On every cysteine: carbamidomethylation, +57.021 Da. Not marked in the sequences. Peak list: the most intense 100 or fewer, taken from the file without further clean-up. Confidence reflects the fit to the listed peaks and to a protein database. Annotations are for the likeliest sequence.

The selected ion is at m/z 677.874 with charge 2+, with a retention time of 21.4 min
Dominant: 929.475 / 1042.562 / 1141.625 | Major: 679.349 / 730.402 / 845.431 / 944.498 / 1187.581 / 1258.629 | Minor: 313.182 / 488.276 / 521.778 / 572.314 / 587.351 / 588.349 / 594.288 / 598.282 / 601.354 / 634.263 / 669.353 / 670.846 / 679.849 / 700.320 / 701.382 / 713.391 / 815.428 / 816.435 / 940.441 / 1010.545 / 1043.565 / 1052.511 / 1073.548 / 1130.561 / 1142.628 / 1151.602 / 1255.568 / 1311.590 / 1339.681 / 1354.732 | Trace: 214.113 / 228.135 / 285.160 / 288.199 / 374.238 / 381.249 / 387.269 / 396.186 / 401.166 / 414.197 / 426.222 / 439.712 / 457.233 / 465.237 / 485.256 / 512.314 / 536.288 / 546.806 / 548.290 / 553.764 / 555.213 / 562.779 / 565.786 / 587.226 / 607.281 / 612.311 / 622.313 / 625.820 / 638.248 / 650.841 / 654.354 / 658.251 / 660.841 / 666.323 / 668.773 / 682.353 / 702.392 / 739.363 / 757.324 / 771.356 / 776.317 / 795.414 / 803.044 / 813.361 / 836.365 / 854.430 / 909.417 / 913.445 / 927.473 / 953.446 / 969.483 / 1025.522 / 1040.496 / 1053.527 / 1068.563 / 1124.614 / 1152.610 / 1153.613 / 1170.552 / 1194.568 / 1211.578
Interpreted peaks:
- 1042.562: y9
- 929.475: y8
- 1141.625: y10
- 313.182: b3
- 815.428: y7
- 1354.732: prec
- 701.382: y6
- 1142.628: y10 isotope
- 521.778: y9++
- 1043.565: y9 isotope
- 669.353: prec-NH3++
- 816.435: y7 isotope
- 587.351: y5
- 414.197: int NAEV
- 387.269: y3
- 214.113: b2
- 1025.522: y9-NH3
- 654.354: b6
- 1124.614: y10-NH3
- 288.199: y2
- 465.237: y8++
Peptide call: NVVINNNAEVLR
Probability correct: 99%
Modified residues: none
Molecular formula: C57H99N19O19
Precursor neutral mass: 1353.733 Da
Specificity: one end was not made by the enzyme
Residues whose order the peaks leave open: N1-V2, A8-E9, L11-R12

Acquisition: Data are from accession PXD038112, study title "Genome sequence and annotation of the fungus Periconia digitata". The sample material stems from Periconia digitata. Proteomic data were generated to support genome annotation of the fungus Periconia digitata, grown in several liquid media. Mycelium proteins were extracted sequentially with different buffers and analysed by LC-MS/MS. Conditions of this sample: strain: Y3 (CNCM I-4278); material: mycelium. Peptides were generated by digestion with trypsin. The mass spectrometer was timsTOF Pro.